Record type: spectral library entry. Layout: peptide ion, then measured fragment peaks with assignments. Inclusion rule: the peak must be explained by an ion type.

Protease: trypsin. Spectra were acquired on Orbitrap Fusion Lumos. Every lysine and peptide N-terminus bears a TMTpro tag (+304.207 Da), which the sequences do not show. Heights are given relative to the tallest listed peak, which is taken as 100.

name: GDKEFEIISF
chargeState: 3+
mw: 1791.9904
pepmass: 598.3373
(120.0803,8) = immonium F
(166.0856,11) = y1
(201.1228,2) = internal IS
(253.1175,12) = y2
(277.1180,2) = internal EF
(366.2014,1) = y3
(455.2845,8) = b3^2
(477.2599,4) = b2
(519.8052,41) = b4^2
(593.3392,27) = b5^2
(657.8605,100) = b6^2
(714.4025,27) = b7^2
(770.9406,2) = b8^2
Est. probability: 0.99

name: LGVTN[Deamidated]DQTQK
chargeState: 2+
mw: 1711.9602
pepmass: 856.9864
(305.2143,41) = intact tag
(390.3049,39) = a1
(418.2957,61) = b1
(451.3195,83) = y1
(475.3185,63) = b2
(546.3931,38) = a3
(574.3875,51) = b3
(579.3782,48) = y2
(675.4377,51) = b4
(680.4244,50) = y3
(790.4637,100) = b5
(808.4882,38) = y4
(847.9821,56) = parent-H2O^2
(905.4893,65) = b6
(923.5106,87) = y5
(1038.5322,62) = y6
(1139.5894,79) = y7
(1295.6737,75) = y9
Est. probability: 0.99

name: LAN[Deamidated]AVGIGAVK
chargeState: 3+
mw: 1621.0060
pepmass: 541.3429
(228.1338,9) = internal AVG
(305.2146,13) = intact tag
(390.3052,6) = a1
(418.2987,17) = b1
(451.3199,100) = y1
(489.3360,15) = b2
(550.3868,41) = y2
(604.3627,37) = b3
(621.4269,12) = y3
(675.3982,80) = b4
(678.4449,40) = y4
(774.4626,28) = b5
(831.4882,77) = b6
Est. probability: 0.99

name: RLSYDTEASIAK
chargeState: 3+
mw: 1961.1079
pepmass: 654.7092
(305.2156,19) = intact tag
(451.3204,64) = y1
(470.2643,68) = b5^2
(522.3577,100) = y2
(585.3111,32) = b7^2
(585.8088,37) = b7^2 M+1
(620.8293,22) = b8^2
(664.3459,39) = b9^2
(664.8471,40) = b9^2 M+1
(711.8816,16) = b10-H2O^2
(722.4708,14) = y4
(756.4085,8) = b11^2
(756.9052,9) = b11^2 M+1
(793.5154,13) = y5
(939.5263,23) = b5
(1023.6002,9) = y7
(1141.6215,9) = a7
(1152.5717,41) = b7-NH3
(1169.6047,11) = b7
(1299.6823,10) = a9
(1309.6584,8) = b9-H2O
(1327.6880,12) = b9
(1511.8197,9) = b11
Est. probability: 0.99